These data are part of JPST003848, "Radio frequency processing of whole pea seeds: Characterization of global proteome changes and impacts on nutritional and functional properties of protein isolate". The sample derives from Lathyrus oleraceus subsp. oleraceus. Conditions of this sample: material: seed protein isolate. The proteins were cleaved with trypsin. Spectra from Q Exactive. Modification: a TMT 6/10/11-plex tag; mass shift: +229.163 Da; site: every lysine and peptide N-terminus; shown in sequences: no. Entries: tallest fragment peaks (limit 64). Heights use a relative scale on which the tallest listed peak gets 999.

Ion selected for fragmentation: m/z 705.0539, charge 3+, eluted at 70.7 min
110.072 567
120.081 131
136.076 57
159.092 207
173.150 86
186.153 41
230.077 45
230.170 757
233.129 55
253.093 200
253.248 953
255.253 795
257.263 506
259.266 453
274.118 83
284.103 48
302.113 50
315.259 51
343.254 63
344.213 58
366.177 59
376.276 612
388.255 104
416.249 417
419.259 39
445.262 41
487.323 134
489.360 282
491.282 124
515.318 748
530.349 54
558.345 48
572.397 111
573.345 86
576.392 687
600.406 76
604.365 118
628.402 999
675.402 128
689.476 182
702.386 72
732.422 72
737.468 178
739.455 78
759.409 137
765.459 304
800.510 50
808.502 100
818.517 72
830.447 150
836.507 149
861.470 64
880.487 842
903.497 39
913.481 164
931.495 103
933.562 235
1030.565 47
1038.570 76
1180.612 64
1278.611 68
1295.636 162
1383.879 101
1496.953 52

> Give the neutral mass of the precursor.
By the relation M = (m/z − 1.00728) × 3, M is 2112.140 Da.

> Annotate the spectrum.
{"y1+ +K": 376.276, "y2+ +L": 489.360, "y3+ +S": 576.392, "y4+ +L": 689.476, "y5+ +E": 818.517, "b1+ +W": 416.249, "b2+ +V": 515.318, "b3+ +L": 628.402, "b4+ +H": 765.459, "b5+ +D": 880.487, "b7+ +WN": 1180.612, "b8+ +D": 1295.636, "y5-H2O+": 800.510, "y7-NH3+": 1030.565, "b8-NH3+": 1278.611, "a1+": 388.255, "a2+": 487.323, "a3+": 600.406, "a4+": 737.468, "internal ND": 230.077, "internal HD": 253.093, "internal DW-CO": 274.118, "internal DW": 302.113, "internal LHD": 366.177, "Imm-H": 110.072, "Imm-W": 159.092, "whole tag": 230.170}

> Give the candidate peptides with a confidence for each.
WVLHDWNDELSLK 0.99